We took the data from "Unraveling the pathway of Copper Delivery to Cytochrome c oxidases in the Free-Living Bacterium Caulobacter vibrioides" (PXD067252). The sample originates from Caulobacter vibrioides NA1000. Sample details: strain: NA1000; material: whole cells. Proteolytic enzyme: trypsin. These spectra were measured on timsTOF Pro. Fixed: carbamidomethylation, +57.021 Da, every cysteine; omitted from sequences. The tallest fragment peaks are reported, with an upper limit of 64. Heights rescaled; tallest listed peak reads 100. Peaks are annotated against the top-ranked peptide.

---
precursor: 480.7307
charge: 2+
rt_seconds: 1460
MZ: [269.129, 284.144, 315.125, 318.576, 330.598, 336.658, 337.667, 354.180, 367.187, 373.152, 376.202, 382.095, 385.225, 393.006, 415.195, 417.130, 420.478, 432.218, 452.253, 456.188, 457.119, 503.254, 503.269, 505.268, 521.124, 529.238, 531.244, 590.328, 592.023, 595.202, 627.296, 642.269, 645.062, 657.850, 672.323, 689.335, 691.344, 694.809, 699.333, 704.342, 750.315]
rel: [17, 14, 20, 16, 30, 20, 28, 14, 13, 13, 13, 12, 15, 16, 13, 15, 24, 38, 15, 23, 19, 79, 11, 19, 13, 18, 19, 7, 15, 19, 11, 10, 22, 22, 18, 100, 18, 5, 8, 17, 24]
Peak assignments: y4 at 432.218 | y5 +A at 503.254 | y6 +W at 689.335 | b5 at 529.238 | y4-NH3 at 415.195 | y6-NH3++ at 336.658
Candidate: DGVWAGAER
Est. probability: 90%
PTMs: none
Molecular formula: C41H61N13O14
Intensity explained: 32%
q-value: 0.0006
Protein match: Methyltransferase (CCNA_00554, A0A0H3C5R0)
Organism: Caulobacter vibrioides
Stretches of unproven order: D1-V3, G6-R9